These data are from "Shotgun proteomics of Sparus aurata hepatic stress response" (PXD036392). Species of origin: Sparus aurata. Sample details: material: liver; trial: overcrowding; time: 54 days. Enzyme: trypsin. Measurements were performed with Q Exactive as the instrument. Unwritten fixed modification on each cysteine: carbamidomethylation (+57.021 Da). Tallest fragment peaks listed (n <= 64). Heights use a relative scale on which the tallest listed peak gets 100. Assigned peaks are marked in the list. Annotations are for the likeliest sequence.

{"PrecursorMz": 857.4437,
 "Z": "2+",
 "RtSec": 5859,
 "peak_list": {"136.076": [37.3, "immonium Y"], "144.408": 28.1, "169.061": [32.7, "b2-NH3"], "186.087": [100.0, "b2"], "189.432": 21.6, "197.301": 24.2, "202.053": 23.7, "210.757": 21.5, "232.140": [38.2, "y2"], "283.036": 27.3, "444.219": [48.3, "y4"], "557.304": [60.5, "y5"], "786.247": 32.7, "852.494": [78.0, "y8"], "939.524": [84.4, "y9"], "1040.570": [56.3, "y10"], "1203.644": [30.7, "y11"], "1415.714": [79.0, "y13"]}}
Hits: {"GQLPDYTSPVVLPDGR": "99%"}
Theoretical neutral mass: 1712.8733 Da; Explained intensity: 78%; Bond coverage: 9 of 15; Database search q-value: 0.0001; Species: Sparus aurata